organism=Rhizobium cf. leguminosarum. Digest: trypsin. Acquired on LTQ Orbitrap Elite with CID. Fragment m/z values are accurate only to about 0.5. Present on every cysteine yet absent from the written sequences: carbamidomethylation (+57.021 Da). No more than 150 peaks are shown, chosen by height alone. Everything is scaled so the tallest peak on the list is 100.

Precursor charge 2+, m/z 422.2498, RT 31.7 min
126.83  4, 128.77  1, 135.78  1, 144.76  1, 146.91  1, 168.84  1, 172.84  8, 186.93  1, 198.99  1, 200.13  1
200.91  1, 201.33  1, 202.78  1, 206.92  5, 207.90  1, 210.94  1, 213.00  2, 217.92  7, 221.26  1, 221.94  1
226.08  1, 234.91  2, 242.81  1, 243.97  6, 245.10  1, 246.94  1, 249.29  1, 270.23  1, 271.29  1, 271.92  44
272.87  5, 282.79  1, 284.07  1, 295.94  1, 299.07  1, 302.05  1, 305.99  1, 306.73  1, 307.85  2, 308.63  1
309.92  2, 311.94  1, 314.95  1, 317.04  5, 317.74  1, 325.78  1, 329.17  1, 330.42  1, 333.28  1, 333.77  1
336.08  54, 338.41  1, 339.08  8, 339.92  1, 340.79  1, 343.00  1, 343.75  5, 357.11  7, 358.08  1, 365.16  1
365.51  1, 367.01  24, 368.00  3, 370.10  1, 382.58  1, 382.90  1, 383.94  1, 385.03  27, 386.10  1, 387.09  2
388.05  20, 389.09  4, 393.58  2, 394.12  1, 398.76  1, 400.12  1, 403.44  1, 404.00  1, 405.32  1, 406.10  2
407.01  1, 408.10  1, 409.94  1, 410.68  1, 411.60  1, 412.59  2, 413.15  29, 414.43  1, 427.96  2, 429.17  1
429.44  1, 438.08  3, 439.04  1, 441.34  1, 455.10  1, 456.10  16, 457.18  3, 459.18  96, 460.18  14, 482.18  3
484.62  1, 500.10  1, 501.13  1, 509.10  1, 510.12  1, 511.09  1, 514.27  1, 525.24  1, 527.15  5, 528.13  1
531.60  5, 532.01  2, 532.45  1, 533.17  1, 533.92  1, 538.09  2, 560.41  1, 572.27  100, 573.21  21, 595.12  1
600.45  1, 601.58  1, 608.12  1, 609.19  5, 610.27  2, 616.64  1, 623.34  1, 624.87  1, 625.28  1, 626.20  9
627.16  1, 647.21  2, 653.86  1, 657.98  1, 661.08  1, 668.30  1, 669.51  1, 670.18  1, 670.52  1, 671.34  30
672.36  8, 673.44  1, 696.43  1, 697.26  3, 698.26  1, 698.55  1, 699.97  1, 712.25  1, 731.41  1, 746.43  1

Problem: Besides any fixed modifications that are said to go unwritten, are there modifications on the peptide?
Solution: None to report.

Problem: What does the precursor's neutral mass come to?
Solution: 842.485 Da, i.e. (m/z − 1.00728) × 2.

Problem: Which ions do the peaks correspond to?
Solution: 172.84 b2, 217.92 y2, 243.97 a3, 271.92 b3, 317.04 y3, 336.08 y7^2, 357.11 a4, 367.01 b4-H2O, 368.00 b4-H2O iso1, 385.03 b4, 386.10 b4 iso1, 388.05 y4, 389.09 y4 iso1, 393.58 y8^2, 413.15 precursor-H2O^2, 438.08 b5-H2O, 439.04 b5-H2O iso1, 456.10 b5, 457.18 b5 iso1, 459.18 y5, 460.18 y5 iso1, 527.15 b6, 528.13 b6 iso1, 572.27 y6, 573.21 y6 iso1, 626.20 b7, 627.16 b7 iso1, 671.34 y7, 672.36 y7 iso1, 697.26 b8, 698.26 b8 iso1

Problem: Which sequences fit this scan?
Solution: GDVIAAVAK (confident)

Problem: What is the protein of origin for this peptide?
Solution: Dihydrolipoyllysine-residue succinyltransferase component of 2-oxoglutarate dehydrogenase complex (A4A59_01555, A0A154ILX1, Rhizobium leguminosarum), residues 160 to 168; the same sequence is also encoded elsewhere (other genes: 13).